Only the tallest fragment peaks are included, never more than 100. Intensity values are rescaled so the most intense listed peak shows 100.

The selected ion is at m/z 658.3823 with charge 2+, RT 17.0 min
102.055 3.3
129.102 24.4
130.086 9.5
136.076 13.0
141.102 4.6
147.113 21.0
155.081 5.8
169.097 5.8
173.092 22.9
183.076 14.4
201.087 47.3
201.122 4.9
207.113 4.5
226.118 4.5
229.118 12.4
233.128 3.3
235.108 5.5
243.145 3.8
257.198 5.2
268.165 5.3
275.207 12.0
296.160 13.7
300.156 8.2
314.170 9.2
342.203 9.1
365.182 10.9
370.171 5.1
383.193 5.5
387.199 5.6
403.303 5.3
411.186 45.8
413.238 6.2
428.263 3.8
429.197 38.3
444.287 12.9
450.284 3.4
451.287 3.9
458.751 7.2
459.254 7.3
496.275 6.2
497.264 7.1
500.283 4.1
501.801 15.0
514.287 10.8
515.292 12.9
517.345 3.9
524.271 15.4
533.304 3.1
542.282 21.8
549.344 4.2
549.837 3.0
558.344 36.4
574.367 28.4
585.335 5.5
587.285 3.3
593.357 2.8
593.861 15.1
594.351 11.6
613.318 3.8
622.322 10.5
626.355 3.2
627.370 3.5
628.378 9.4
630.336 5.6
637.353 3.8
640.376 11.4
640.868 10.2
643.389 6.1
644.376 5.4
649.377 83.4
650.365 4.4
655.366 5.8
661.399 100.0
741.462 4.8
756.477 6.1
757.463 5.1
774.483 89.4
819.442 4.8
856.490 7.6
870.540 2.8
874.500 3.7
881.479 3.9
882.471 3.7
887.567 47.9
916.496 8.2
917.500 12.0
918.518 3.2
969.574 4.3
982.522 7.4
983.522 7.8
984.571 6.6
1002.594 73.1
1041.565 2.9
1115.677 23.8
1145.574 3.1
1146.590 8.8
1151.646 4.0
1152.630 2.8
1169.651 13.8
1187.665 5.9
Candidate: EALDLLSGNKKK - 99%
Modifications: none
Calculated mass: 1314.7507 Da
Precursor mass error: -0.5 ppm
Bonds covered: 11 of 11
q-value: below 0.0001
Taxon: Akkermansia muciniphila
Order not shown by the fragments: none
Explained peaks: 102.055 is a1, 129.102 is y1-H2O, 130.086 is y1-NH3, 147.113 is y1, 173.092 is a2, 183.076 is b2-H2O, 201.087 is b2, 201.122 is int LS, 229.118 is int LD, 243.145 is int NK, 257.198 is y2-H2O, 275.207 is y2, 296.160 is b3-H2O, 300.156 is int ALD, 314.170 is b3, 342.203 is int LDL, 387.199 is int SGNK, 403.303 is y3, 411.186 is b4-H2O, 413.238 is int ALDL, 428.263 is int GNKK, 429.197 is b4, 444.287 is y8^2, 501.801 is y9^2, 514.287 is a5, 517.345 is y4, 524.271 is b5-H2O, 542.282 is b5, 558.344 is y10^2, 574.367 is y5, 585.335 is b11^2, 593.861 is y11^2, 627.370 is a6, 637.353 is b6-H2O, 643.389 is y6-H2O, 644.376 is y6-NH3, 649.377 is parent-H2O^2, 655.366 is b6, 661.399 is y6, 756.477 is y7-H2O, 757.463 is y7-NH3, 774.483 is y7, 870.540 is y8-NH3, 887.567 is y8, 1002.594 is y9, 1041.565 is b10, 1115.677 is y10, 1151.646 is b11-H2O, 1152.630 is b11-NH3, 1169.651 is b11

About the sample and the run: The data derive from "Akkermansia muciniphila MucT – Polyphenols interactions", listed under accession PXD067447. Sample source (organism): Akkermansia muciniphila ATCC BAA-835. Sample conditions: strain: MucT (ATCC BAA-835); material: cells; medium: basal medium; treatment: vehicle control; time: 12 h. Peptides were produced with trypsin as the protease. Peptides were fragmented with HCD and the spectra were recorded on Orbitrap Exploris 480.